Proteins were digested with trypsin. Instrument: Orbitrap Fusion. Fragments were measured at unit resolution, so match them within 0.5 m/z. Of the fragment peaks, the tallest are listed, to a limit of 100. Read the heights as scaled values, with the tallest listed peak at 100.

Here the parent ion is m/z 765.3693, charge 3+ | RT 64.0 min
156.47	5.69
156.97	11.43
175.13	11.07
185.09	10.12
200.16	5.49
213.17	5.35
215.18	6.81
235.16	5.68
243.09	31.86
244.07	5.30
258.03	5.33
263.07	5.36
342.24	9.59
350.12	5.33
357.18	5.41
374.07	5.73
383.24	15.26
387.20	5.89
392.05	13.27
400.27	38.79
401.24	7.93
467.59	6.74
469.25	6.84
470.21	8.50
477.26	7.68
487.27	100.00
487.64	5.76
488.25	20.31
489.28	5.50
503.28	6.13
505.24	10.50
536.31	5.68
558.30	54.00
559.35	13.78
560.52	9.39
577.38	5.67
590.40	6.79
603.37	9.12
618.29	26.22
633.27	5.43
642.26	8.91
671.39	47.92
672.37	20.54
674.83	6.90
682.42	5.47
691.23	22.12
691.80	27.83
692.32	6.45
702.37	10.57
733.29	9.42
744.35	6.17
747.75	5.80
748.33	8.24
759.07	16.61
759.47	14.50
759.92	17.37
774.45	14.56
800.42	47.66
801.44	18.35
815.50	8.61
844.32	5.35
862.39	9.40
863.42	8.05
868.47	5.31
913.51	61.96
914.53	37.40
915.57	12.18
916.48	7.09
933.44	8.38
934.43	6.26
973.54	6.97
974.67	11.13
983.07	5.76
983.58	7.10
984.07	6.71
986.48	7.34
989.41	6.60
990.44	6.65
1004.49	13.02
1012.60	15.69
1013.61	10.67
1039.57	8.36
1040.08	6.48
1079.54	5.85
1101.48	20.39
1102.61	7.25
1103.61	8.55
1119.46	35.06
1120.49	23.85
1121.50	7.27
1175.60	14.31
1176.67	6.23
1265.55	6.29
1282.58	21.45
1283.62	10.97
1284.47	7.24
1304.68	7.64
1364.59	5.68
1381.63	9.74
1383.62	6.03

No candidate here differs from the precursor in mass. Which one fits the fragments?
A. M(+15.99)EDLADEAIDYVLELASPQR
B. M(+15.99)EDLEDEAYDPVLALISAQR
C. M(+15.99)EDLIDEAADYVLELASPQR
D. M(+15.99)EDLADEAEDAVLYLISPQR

Option C, M(+15.99)EDLIDEAADYVLELASPQR.

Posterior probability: 0.99
Assigned peaks:
487.27: y4
913.51: y8
558.30: y5
671.39: y6
800.42: y7
400.27: y3
914.53: y8 iso1
1119.46: b10
618.29: b5
1120.49: b10 iso1
691.23: b12^2
1282.58: b11
672.37: y6 iso1
1101.48: b10-H2O
801.44: y7 iso1
1012.60: y9
383.24: y3-NH3
759.47: prec-H2O^3
1175.60: y10
559.35: y5 iso1
392.05: b3
1004.49: b9
175.13: y1
1283.62: b11 iso1
1013.61: y9 iso1
505.24: b4
1381.63: b12
733.29: b6
862.39: b7
642.26: b11^2
470.21: y4-NH3
933.44: b8
748.33: b13^2
401.24: y3 iso1
986.48: b9-H2O
1102.61: b10-H2O iso1
469.25: y4-H2O
934.43: b8 iso1
1176.67: y10 iso1
374.07: b3-H2O
682.42: b12-H2O^2
844.32: b7-H2O